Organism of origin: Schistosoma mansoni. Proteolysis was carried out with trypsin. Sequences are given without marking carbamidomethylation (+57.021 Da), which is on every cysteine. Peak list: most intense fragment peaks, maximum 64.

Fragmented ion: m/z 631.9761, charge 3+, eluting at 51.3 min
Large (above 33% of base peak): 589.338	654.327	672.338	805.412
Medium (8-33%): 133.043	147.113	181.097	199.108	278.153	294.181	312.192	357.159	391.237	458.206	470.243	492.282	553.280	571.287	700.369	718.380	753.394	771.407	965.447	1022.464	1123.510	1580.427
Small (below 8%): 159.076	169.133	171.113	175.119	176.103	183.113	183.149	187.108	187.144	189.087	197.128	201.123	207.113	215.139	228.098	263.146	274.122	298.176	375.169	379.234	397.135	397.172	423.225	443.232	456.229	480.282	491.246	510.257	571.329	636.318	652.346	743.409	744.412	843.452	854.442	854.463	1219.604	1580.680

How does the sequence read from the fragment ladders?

With a charge of 3+, the precursor at m/z 631.9761 amounts to 1892.906 Da as a neutral molecule.

Take water plus a proton (19.018) as the start and read the y series from the C-terminus:
y1 147.113: +128.095 = K
y2 278.153: +131.040 = M
y3 391.237: +113.084 = L/I
y4 492.282: +101.045 = T
y5 589.338: +97.056 = P
y6 718.380: +129.042 = E
y7 805.412: +87.032 = S
y8 965.447: +160.035 = C(+57.02)
y9 1022.464: +57.017 = G
y10 1123.510: +101.046 = T
Step from the final y ion to the whole peptide (MH+): 770.40 = a stretch that the mass alone does not identify

For the b series, read from the N-terminus and start from a proton (1.007):
b2 199.108: +198.101 = maybe P + T; order not shown
b3 298.176: +99.068 = V
b4 458.206: +160.030 = C(+57.02)
b5 571.287: +113.081 = L/I
b6 672.338: +101.051 = T
b7 771.407: +99.069 = V

Combined: [198.101 Da]VCLTVTGCSEPTLMK. These steps give only the mass of each gap. Leu and Ile weigh the same, so both are written L.

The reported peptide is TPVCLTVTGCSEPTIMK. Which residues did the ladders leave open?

198.101 = TP (calculated 198.100)
Its calculated mass is 1892.905 Da, and the precursor gives 1892.906.

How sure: secure, 99%
Fragment ions: 133.04 (Imm-C(cam)) | 147.11 (y1+) | 159.08 (int. TG) | 169.13 (int. PV-CO) | 171.11 (a2+) | 181.10 (b2-H2O+) | 183.11 (int. TV-H2O) | 187.14 (int. LT-CO) | 197.13 (int. PV) | 199.11 (b2+) | 201.12 (int. TV) | 215.14 (int. LT) | 274.12 (int. CL) | 278.15 (y2+) | 294.18 (int. PTI-H2O) | 298.18 (b3+) | 312.19 (int. PTI) | 357.16 (int. PVC) | 375.17 (int. CLT) | 391.24 (y3+) | 443.23 (int. PTIM) | 458.21 (b4+) | 470.24 (int. PVCL) | 492.28 (y4+) | 553.28 (b5-H2O+) | 571.29 (b5+) | 571.33 (y5-H2O+) | 589.34 (y5+) | 654.33 (b6-H2O+) | 672.34 (b6+) | 700.37 (y6-H2O+) | 718.38 (y6+) | 743.41 (a7+) | 753.39 (b7-H2O+) | 771.41 (b7+) | 805.41 (y7+) | 854.44 (b8-H2O+) | 965.45 (y8+) | 1022.46 (y9+) | 1123.51 (y10+)